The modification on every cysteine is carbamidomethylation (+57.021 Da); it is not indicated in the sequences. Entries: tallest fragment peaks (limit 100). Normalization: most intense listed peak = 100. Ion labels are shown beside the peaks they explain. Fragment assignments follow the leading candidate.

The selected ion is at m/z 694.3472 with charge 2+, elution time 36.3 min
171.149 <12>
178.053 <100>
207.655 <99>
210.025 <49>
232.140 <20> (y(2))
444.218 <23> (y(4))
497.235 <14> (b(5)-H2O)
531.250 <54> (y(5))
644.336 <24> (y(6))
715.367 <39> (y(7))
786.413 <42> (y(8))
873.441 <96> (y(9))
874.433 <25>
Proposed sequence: EGTNLSAALSPDGR
Estimated probability: 0.99
Could also be: none
Mods: none | Elemental formula: C56H94N18O23 | Calculated mass: 1386.6739 Da | Matched intensity: 52% | Bonds covered: 7 of 13 | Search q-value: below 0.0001 | From protein: Amidohydrolase-related domain-containing protein (RAM_41475, A0A9R0P5U6) | Location: 37-50 | Organism: Amycolatopsis mediterranei | Observed mass: 1386.680 Da

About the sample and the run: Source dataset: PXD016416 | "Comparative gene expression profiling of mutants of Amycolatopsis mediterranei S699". Sample origin: Amycolatopsis mediterranei S699. The sample: material: cells. Digested with trypsin. The instrument in this experiment was Q Exactive.